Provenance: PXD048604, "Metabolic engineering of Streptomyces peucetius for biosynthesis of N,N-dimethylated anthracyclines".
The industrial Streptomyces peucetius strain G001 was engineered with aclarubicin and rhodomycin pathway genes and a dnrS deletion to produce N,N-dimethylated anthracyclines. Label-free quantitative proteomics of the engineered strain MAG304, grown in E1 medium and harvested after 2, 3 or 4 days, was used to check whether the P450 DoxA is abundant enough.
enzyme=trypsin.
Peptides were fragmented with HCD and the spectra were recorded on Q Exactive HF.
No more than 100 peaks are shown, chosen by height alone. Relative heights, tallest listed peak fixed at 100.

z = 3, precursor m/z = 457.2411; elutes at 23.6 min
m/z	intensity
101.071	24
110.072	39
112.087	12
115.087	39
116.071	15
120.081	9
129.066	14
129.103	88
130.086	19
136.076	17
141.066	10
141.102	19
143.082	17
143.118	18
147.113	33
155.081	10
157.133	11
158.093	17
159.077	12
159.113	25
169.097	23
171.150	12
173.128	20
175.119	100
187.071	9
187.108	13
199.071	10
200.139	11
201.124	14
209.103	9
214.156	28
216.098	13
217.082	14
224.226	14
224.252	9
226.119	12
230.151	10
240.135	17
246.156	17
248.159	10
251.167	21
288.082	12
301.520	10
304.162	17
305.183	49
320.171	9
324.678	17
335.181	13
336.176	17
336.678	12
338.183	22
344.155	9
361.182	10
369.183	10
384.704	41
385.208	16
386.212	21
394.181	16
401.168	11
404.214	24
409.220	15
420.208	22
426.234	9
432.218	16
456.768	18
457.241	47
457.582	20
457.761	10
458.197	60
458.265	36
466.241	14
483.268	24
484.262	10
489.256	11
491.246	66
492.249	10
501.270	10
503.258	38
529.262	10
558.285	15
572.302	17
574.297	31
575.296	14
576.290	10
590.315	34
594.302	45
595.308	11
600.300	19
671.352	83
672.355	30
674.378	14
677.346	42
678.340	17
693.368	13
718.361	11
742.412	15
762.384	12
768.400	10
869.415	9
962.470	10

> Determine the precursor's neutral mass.
Computed: 1368.701 Da. Method: (m/z − 1.00728) × 3.

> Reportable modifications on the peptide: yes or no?
None to report.

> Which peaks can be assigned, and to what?
- 147.113: y1
- 248.159: y2
- 305.183: y3
- 420.208: y4
- 491.246: y5
- 590.315: y6
- 677.346: y7
- 201.124: b2
- 338.183: b3
- 409.220: b4
- 466.241: b5
- 594.302: b6
- 693.368: b7
- 129.103: y1-H2O
- 130.086: y1-NH3
- 230.151: y2-H2O
- 116.071: y2-NH3²⁺
- 572.302: y6-H2O
- 320.171: b3-H2O
- 576.290: b6-H2O
- 762.384: b8-H2O
- 173.128: a2
- 457.241: prec³⁺
- 394.181: internal HAGQ
- 101.071: Q immonium
- 110.072: H immonium
- 492.249: y5 13C
- 595.308: b6 13C

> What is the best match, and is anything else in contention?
{"SIHAGQVSVADGTK": "very high"}
Likely interfering peptide: AKDDGIPPAAAADR/3 at m/z 456.57, with y1 175.119, b2 200.139, y3 361.182, y4 432.218, y5 503.258, y6 574.297, b6 600.300, y7 671.352, y8 768.400